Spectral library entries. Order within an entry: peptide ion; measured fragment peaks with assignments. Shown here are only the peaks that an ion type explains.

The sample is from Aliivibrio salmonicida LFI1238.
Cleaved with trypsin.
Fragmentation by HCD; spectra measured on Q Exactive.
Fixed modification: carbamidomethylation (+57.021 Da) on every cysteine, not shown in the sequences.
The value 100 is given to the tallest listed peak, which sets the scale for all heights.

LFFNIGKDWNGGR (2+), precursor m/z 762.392
- 112.087 : 3 imm R-17
- 120.081 : 100 imm F
- 158.092 : 4 y(1)-17
- 159.091 : 5 imm W
- 175.119 : 14 y(1)
- 186.124 : 5 internal GK
- 200.139 : 12 internal NI-28
- 228.134 : 7 internal NI
- 232.140 : 3 y(2)
- 233.165 : 78 a(2)
- 234.123 : 9 internal FN-28
- 261.159 : 64 b(2)
- 262.118 : 42 internal FN
- 267.149 : 8 internal FF-28
- 285.155 : 3 internal NIG
- 289.161 : 9 y(3)
- 295.143 : 6 internal FF
- 375.202 : 8 internal FNI
- 386.177 : 3 y(4)-17
- 403.204 : 11 y(4)
- 408.228 : 11 b(3)
- 409.186 : 13 internal FFN
- 445.217 : 7 y(8)^2
- 494.275 : 6 a(4)
- 501.759 : 7 y(9)^2
- 522.271 : 16 b(4)
- 550.267 : 3 y(10)-17^2
- 558.781 : 11 y(10)^2
- 589.284 : 43 y(5)
- 607.360 : 3 a(5)
- 623.802 : 4 y(11)-17^2
- 632.314 : 28 y(11)^2
- 635.354 : 4 b(5)
- 704.310 : 31 y(6)
- 705.849 : 11 y(12)^2
- 753.879 : 5 p-17^2
- 832.405 : 12 y(7)
- 872.401 : 5 y(8)-17
- 889.426 : 94 y(8)
- 1002.510 : 24 y(9)
- 1099.527 : 8 y(10)-17
- 1116.554 : 19 y(10)
- 1246.595 : 5 y(11)-17
- 1263.623 : 15 y(11)
Match probability: 0.99

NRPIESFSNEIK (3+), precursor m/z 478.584
- 101.108 : 4 imm K
- 102.055 : 38 imm E
- 120.081 : 100 imm F
- 129.102 : 79 y(1)-18
- 130.086 : 24 y(1)-17
- 147.113 : 34 y(1)
- 183.149 : 10 internal PI-28
- 202.082 : 8 internal SN
- 207.113 : 24 internal SF-28
- 211.144 : 6 internal PI
- 235.108 : 7 internal SF
- 242.186 : 5 y(2)-18
- 244.092 : 6 internal NE
- 254.125 : 16 b(2)-17
- 260.196 : 18 y(2)
- 271.151 : 18 b(2)
- 331.124 : 18 internal SNE
- 368.203 : 5 b(3)
- 371.229 : 4 y(3)-18
- 453.293 : 14 a(4)
- 481.288 : 31 b(4)
- 503.281 : 7 y(4)
- 582.335 : 5 a(5)
- 590.314 : 30 y(5)
- 610.330 : 15 b(5)
- 669.366 : 4 a(6)
- 679.350 : 10 b(6)-18
- 697.365 : 9 b(6)
- 737.382 : 6 y(6)
- 824.414 : 11 y(7)
Match probability: 0.99